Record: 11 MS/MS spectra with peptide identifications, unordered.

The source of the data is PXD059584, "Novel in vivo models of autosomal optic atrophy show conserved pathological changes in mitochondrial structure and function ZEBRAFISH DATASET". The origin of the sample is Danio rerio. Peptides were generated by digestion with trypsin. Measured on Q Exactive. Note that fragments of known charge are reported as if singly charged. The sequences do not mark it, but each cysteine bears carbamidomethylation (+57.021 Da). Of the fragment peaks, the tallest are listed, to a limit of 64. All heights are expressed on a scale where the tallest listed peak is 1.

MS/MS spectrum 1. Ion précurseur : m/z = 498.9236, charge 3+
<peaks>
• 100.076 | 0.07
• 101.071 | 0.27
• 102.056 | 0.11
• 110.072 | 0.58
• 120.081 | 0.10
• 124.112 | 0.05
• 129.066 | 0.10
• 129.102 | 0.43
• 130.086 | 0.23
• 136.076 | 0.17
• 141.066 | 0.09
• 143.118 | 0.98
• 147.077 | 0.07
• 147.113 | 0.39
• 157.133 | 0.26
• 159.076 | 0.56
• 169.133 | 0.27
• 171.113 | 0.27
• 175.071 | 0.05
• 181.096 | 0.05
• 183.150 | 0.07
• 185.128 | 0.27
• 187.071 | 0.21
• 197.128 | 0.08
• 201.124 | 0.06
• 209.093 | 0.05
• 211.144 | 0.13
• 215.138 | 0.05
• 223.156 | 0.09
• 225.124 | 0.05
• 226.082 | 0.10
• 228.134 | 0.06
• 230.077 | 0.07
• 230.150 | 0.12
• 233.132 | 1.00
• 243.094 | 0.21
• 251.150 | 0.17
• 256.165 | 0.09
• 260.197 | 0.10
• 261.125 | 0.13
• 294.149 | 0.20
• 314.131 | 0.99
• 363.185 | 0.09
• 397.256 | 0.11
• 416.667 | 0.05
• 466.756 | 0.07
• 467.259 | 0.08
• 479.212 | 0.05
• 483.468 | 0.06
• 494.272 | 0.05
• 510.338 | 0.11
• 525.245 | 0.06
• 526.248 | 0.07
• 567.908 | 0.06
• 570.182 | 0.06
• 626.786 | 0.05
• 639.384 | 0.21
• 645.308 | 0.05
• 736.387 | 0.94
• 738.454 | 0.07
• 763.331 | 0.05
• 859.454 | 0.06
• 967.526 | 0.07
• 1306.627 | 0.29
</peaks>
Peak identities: immonium Q 101.07 | immonium E 102.06 | immonium H 110.07 | y1-H2O 129.10 | y1-NH3 130.09 | a2 143.12 | y1 147.11 | b2 171.11 | int(DGG) 230.08 | y2 260.20 | y3 397.26 | y4 510.34 | y5 639.38 | y6 738.45 | y9 967.53 | y12-H2O 1306.63
Call: AVQNDGGDVELHLK
P(correct): 99%

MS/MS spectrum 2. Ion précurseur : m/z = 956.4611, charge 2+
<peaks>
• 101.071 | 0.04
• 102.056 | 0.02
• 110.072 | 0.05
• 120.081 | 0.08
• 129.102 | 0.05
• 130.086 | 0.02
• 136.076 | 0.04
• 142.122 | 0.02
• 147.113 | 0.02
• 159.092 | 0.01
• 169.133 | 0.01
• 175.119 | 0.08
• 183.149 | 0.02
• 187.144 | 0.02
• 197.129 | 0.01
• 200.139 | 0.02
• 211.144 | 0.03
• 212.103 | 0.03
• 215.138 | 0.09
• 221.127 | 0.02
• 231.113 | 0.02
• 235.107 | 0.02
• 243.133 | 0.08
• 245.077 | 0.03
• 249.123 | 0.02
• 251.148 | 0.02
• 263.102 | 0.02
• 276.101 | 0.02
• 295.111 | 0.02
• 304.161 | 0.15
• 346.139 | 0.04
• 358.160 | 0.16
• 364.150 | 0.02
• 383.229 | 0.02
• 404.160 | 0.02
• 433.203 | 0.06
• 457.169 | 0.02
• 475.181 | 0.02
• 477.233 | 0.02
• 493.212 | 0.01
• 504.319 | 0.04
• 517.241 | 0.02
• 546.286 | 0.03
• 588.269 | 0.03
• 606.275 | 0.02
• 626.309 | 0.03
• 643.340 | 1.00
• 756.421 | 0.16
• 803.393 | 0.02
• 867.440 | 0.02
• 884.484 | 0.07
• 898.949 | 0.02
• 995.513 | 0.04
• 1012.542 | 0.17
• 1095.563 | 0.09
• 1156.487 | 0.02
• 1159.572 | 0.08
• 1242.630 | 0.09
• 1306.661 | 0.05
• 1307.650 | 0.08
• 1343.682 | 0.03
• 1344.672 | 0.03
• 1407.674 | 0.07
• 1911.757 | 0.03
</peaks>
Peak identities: immonium Q 101.07 | immonium E 102.06 | immonium F 120.08 | y1 175.12 | int(IP-CO) 183.15 | int(IP) 211.14 | a2 215.14 | int(FT-CO) 221.13 | int(FT-H2O) 231.11 | int(DF-CO) 235.11 | b2 243.13 | int(ED) 245.08 | int(FT) 249.12 | int(DF) 263.10 | int(M[Oxidation]Q) 276.10 | int(FM[Oxidation]) 295.11 | y2 304.16 | int(DFT-H2O) 346.14 | b3 358.16 | int(DFT) 364.15 | int(M[Oxidation]QQ) 404.16 | y3 433.20 | int(M[Oxidation]QQI) 517.24 | y4 546.29 | b5-H2O 588.27 | b5 606.28 | y5-NH3 626.31 | y5 643.34 | y6 756.42 | y7 884.48 | y8-NH3 995.51 | y8 1012.54 | b9 1156.49 | y9 1159.57 | y10 1306.66 | y11 1407.67
Call: LEDFTFM[Oxidation]QQIPLEER
P(correct): 99%

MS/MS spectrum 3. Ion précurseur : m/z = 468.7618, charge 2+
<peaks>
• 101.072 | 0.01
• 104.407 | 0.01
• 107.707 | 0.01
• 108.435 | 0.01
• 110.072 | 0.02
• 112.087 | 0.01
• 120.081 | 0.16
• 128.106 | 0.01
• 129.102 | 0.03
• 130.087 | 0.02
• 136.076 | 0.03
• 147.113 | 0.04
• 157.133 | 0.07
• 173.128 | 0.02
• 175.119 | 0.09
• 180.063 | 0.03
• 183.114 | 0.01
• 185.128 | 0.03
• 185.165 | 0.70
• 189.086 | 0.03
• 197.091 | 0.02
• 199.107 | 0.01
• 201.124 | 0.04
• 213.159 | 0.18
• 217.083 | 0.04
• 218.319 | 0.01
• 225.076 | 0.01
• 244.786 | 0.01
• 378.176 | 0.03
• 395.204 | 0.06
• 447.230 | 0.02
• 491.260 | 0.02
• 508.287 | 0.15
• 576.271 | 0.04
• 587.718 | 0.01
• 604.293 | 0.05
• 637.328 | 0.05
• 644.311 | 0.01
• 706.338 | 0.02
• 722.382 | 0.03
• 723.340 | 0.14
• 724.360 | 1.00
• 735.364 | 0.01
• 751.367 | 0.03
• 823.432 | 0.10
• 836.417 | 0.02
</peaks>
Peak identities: immonium R-NH3 112.09 | immonium Y 136.08 | y1 175.12 | a2 185.17 | int(SE-CO) 189.09 | b2 213.16 | int(SE) 217.08 | y3-NH3 378.18 | y3 395.20 | y4-NH3 491.26 | y4 508.29 | y5 637.33 | y6 724.36 | y7 823.43
Call: LVSEIGYR
P(correct): 99%

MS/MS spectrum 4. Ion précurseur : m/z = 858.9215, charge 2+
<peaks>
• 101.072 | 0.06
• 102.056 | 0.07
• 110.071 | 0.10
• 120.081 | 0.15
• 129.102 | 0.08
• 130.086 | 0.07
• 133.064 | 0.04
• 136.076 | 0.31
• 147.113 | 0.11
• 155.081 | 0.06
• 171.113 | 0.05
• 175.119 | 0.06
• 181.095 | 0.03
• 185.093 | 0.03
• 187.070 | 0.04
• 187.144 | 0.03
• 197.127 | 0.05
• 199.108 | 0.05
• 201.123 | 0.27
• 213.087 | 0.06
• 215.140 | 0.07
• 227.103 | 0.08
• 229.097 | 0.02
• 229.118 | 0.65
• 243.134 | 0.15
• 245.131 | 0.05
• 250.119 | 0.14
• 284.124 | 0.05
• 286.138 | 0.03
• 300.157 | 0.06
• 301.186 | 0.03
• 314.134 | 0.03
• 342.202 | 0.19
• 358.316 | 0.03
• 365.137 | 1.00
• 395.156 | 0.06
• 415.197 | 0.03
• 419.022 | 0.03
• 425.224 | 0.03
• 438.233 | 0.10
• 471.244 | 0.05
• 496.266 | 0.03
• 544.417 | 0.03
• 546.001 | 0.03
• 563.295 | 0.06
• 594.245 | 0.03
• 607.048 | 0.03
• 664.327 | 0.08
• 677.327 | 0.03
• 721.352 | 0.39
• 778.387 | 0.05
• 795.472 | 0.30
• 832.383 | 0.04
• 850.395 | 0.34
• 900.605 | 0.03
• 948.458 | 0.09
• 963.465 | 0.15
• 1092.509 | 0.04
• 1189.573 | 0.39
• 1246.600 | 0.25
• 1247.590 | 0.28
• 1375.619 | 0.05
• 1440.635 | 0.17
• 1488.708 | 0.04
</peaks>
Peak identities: immonium E 102.06 | immonium F 120.08 | y1-H2O 129.10 | y1-NH3 130.09 | y1 147.11 | int(GP) 155.08 | int(EG) 187.07 | int(PE-CO) 199.11 | a2 201.12 | int(EL-CO) 215.14 | int(PE) 227.10 | b2 229.12 | int(EL) 243.13 | int(EGP) 284.12 | int(LEG) 300.16 | int(PES) 314.13 | b3 342.20 | y4 438.23 | b4 471.24 | y6 664.33 | y7 721.35 | y8-H2O 832.38 | y8 850.40 | y9 963.47 | y10 1092.51 | y11 1189.57 | y12 1246.60 | y13 1375.62 | y14 1488.71
Call: VELEGPEIEGPESGFK
P(correct): 99%

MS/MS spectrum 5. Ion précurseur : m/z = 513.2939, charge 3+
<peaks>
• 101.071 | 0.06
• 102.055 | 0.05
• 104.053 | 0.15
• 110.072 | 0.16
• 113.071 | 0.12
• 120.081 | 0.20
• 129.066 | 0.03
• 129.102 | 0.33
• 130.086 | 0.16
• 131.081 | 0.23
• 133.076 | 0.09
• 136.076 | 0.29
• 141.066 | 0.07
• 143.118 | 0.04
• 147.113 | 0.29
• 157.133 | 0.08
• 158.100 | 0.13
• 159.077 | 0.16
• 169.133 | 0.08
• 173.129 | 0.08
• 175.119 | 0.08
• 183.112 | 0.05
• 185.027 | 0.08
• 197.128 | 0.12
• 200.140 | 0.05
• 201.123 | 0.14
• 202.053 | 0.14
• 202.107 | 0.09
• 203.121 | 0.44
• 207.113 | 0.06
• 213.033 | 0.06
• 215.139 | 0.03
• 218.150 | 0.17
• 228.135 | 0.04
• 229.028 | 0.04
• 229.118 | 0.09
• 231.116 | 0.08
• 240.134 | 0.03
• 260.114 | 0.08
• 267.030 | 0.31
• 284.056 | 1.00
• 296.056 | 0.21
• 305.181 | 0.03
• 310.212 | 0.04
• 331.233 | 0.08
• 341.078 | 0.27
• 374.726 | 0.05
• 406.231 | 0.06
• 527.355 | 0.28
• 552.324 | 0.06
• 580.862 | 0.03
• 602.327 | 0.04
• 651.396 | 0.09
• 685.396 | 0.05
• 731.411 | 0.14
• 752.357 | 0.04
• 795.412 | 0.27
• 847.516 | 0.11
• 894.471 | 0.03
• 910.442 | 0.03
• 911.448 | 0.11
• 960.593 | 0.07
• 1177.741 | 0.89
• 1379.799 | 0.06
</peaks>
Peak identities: immonium Q 101.07 | y1-H2O 129.10 | y1-NH3 130.09 | a2 131.08 | b2-H2O 141.07 | y1 147.11 | b2 159.08 | y2-H2O 200.14 | y2-NH3 201.12 | y2 218.15 | int(PVI) 310.21 | y3 331.23 | y5 527.36 | int(PRQIG) 552.32 | y11-NH3^2 580.86 | int(PRQIGV) 651.40 | y11 1177.74 | y13 1379.80
Call: GTSDPRQIGVPVIAK
P(correct): 90%

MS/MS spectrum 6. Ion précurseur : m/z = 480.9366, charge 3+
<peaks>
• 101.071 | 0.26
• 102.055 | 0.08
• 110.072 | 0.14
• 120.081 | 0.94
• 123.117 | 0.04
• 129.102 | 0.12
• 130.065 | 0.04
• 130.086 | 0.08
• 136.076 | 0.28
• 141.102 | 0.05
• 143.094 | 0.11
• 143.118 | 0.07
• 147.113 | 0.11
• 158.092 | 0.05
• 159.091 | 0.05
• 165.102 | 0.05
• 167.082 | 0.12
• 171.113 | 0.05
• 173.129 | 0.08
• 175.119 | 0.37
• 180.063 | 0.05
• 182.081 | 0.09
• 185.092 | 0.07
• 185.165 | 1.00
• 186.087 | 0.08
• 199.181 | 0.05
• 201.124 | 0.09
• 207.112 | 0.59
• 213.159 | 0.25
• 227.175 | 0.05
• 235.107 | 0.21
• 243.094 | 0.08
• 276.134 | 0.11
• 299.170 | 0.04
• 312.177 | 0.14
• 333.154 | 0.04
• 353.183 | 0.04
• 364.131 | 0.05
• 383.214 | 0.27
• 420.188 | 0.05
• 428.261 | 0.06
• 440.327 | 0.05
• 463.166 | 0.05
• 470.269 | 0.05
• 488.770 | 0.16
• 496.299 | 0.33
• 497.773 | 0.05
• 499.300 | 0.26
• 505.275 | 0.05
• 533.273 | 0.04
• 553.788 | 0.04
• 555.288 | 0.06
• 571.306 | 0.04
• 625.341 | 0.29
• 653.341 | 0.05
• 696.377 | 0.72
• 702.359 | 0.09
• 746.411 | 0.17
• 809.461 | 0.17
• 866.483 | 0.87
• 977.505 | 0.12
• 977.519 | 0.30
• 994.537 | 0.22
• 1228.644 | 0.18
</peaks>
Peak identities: immonium Q 101.07 | immonium E 102.06 | immonium H 110.07 | immonium F 120.08 | int(GL-CO) 143.12 | y1-NH3 158.09 | int(GL) 171.11 | int(LS-CO) 173.13 | y1 175.12 | a2 185.17 | int(QG) 186.09 | int(LS) 201.12 | int(SF-CO) 207.11 | b2 213.16 | int(SF) 235.11 | int(FQ) 276.13 | int(QGL) 299.17 | y2 312.18 | int(FQG) 333.15 | y3 383.21 | int(SFQG) 420.19 | y9-H2O^2 488.77 | y4 496.30 | y9^2 497.77 | y10^2 571.31 | y5 625.34 | y6 696.38 | y7 809.46 | y8 866.48 | y9-NH3 977.52 | y9 994.54 | y11 1228.64
Call: VLSFQGLAELAHR
P(correct): 99%

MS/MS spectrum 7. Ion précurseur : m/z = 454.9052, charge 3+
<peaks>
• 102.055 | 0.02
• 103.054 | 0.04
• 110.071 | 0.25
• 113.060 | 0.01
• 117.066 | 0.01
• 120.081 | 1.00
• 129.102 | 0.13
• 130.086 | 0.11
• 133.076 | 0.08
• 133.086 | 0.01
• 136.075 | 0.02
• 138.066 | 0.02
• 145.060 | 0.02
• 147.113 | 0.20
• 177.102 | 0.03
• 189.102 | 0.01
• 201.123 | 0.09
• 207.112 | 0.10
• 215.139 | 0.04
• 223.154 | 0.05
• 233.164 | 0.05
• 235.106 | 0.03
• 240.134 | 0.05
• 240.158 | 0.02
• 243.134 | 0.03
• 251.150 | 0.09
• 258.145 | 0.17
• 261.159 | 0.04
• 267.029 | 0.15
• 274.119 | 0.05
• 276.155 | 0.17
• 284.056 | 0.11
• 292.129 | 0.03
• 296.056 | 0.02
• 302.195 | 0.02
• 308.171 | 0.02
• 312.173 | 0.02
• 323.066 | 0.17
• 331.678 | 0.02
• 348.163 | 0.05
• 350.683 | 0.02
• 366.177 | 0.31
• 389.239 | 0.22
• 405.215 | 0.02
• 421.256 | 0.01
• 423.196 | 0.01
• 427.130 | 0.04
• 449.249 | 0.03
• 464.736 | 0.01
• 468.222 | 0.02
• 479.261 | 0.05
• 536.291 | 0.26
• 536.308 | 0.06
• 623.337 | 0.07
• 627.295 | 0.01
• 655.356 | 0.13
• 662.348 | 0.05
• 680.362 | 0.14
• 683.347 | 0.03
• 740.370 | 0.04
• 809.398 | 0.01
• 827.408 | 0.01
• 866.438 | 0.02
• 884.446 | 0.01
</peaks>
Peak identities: immonium E 102.06 | immonium H 110.07 | int(GS-CO) 117.07 | immonium F 120.08 | y1-H2O 129.10 | y1-NH3 130.09 | int(GS) 145.06 | y1 147.11 | a2 201.12 | int(SF-CO) 207.11 | int(LE-CO) 215.14 | int(LH-CO) 223.15 | int(FL-CO) 233.16 | int(SF) 235.11 | b4^2 240.13 | int(LE) 243.13 | int(LH) 251.15 | y2-H2O 258.15 | int(FL) 261.16 | int(FGS-H2O) 274.12 | y2 276.16 | int(FGS) 292.13 | int(HIG) 308.17 | y5^2 312.17 | y6-H2O^2 331.68 | b3-H2O 348.16 | b3 366.18 | y3 389.24 | y7-H2O^2 405.22 | int(LHIG) 421.26 | b4 479.26 | y4 536.31 | y5 623.34 | a6 655.36 | y6-H2O 662.35 | y6 680.36 | b6 683.35 | b7 740.37 | b8-H2O 809.40 | b8 827.41 | y8-H2O 866.44 | y8 884.45
Call: DLHIGFGSFLEK
P(correct): 99%

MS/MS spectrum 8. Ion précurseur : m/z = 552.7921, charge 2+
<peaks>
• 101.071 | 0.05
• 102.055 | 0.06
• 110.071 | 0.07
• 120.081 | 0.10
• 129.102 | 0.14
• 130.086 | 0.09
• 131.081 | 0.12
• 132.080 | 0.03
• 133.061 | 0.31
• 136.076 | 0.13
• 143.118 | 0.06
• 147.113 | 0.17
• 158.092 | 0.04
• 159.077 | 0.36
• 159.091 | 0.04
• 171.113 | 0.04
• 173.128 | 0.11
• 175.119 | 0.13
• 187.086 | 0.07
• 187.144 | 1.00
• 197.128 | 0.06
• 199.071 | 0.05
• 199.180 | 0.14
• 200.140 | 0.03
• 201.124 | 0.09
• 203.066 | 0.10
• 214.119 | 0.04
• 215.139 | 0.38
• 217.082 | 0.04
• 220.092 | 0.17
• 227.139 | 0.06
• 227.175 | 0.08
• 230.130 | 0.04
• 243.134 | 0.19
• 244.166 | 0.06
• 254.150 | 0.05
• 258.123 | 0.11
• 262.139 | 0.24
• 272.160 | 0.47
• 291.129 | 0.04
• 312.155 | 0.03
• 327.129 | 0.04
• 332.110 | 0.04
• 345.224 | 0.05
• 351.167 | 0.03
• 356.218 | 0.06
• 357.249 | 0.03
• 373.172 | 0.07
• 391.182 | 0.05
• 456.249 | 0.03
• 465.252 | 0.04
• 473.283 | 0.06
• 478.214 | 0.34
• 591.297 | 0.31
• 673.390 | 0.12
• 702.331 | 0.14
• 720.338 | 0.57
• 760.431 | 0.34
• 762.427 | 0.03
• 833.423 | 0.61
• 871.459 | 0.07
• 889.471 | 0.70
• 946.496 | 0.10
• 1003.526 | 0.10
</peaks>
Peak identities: immonium E 102.06 | y1-H2O 129.10 | y1-NH3 130.09 | a2 131.08 | int(GL-CO) 143.12 | y1 147.11 | b2 159.08 | int(GL) 171.11 | int(IS-CO) 173.13 | int(SE-H2O) 199.07 | int(LL-CO) 199.18 | int(IS) 201.12 | int(LE-CO) 215.14 | int(SE) 217.08 | int(LL) 227.18 | int(LE) 243.13 | a3 244.17 | b3-H2O 254.15 | y2 262.14 | b3 272.16 | int(SED) 332.11 | int(LLE) 356.22 | y3-H2O 373.17 | y3 391.18 | y4 478.21 | y5 591.30 | y6-H2O 702.33 | y6 720.34 | y7 833.42 | y9 1003.53
Call: TGLLEISEDK
P(correct): 99%

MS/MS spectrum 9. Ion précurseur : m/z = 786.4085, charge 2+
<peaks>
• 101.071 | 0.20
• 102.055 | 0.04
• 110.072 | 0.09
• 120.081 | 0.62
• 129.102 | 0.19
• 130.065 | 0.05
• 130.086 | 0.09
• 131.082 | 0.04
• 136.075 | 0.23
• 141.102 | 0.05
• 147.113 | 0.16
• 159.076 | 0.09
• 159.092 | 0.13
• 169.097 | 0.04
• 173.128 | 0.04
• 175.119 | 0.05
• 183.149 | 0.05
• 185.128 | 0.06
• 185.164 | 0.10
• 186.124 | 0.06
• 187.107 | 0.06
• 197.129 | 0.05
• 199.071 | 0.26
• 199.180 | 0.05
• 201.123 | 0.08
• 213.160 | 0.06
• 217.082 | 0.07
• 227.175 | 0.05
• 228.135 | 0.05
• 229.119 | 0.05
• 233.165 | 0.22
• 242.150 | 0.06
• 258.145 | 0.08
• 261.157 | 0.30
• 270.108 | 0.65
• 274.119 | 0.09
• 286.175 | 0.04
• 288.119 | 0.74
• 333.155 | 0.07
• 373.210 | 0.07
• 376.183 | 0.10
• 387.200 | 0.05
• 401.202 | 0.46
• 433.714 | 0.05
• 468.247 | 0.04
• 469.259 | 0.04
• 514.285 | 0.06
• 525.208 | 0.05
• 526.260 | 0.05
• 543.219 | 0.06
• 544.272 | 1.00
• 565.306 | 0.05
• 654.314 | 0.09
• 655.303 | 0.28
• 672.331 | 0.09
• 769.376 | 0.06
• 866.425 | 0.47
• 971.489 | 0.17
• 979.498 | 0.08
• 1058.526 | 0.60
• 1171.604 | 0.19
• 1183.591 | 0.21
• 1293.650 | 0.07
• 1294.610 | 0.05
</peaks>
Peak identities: immonium Q 101.07 | immonium F 120.08 | y1-H2O 129.10 | y1-NH3 130.09 | y1 147.11 | a2 233.17 | b2 261.16 | int(QGF) 333.16 | y7-H2O^2 376.18 | y8^2 433.71 | y4 468.25 | y7 769.38 | y8 866.43 | y9 979.50 | y11 1183.59 | y12-H2O 1293.65 | y12-NH3 1294.61
Call: FLQGFLPSDVSSFK
P(correct): 98%
Likely also present: DTALISWLQPADGGK (2+), giving b2 217.08 | b3 288.12 | b4 401.20 | b5 514.29 | y6 544.27 | y7 672.33 | y9 971.49 | y10 1058.53 | y11 1171.60

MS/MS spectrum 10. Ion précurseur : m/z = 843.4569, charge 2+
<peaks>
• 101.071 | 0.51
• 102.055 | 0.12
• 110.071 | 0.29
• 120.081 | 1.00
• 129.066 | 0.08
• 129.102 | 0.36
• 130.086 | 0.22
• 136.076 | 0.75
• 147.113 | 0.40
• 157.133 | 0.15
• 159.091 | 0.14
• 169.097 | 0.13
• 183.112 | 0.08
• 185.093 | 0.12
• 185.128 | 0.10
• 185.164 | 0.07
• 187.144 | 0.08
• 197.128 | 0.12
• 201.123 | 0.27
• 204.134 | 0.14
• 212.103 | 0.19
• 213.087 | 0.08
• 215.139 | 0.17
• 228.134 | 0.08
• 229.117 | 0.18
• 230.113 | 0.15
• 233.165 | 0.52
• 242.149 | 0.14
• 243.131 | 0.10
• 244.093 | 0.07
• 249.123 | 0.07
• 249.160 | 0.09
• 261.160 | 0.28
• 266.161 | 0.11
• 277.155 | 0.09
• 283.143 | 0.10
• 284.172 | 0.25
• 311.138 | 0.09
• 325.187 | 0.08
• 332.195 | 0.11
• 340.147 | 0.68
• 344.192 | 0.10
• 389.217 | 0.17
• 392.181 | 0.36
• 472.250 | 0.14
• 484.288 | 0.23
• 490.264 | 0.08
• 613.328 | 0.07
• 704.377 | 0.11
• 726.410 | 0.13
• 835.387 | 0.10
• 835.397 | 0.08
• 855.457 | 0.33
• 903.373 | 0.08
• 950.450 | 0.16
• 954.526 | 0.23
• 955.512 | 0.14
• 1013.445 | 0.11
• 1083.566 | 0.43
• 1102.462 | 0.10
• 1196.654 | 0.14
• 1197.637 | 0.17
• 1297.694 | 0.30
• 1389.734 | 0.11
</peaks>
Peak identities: immonium Q 101.07 | immonium E 102.06 | immonium H 110.07 | immonium F 120.08 | y1-H2O 129.10 | y1-NH3 130.09 | y1 147.11 | int(SL-H2O) 183.11 | int(TL-CO) 187.14 | int(TL-H2O) 197.13 | int(SL) 201.12 | int(QT-H2O) 212.10 | int(TL) 215.14 | int(EV) 229.12 | int(QT) 230.11 | a2 233.17 | int(LQ) 242.15 | b2 261.16 | y2-H2O 266.16 | y2 284.17 | b3 389.22 | b4-H2O 472.25 | y4 484.29 | b4 490.26 | y5 613.33 | y12-H2O^2 704.38 | y6 726.41 | y7 855.46 | y8 954.53 | y9 1083.57 | y10 1196.65 | y11 1297.69
Call: FLQTLEVELESLHK
P(correct): 99%

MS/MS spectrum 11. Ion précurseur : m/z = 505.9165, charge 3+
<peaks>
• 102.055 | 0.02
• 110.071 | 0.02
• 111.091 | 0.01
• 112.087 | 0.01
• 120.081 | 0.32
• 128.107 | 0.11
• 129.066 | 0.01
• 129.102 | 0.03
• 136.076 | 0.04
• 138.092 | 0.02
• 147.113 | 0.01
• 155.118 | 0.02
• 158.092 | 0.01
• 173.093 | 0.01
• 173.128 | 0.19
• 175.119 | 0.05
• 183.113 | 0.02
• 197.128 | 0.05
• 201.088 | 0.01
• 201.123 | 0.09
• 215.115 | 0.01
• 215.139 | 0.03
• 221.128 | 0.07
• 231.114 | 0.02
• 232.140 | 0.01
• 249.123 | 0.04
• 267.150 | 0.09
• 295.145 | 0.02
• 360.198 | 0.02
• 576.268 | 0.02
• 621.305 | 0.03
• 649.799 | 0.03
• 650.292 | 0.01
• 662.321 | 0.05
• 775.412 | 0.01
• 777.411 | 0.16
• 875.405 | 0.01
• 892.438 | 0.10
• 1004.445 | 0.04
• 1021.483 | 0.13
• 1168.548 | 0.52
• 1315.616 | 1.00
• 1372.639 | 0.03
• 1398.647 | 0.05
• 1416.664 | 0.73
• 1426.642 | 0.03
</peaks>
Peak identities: immonium E 102.06 | immonium R-NH3 112.09 | immonium F 120.08 | y1-NH3 158.09 | a2 173.13 | y1 175.12 | b2-H2O 183.11 | b2 201.12 | y2-NH3 215.12 | int(TF-CO) 221.13 | int(TF-H2O) 231.11 | y2 232.14 | int(TF) 249.12 | int(FF-CO) 267.15 | int(FF) 295.15 | y3 360.20 | y9-NH3^2 576.27 | y5 621.31 | y10-NH3^2 649.80 | y6 777.41 | y7-NH3 875.41 | y7 892.44 | y8-NH3 1004.45 | y8 1021.48 | y9 1168.55 | y10 1315.62 | y11-H2O 1398.65 | y11 1416.66
Call: VTFFEDRNFQGR
P(correct): 99%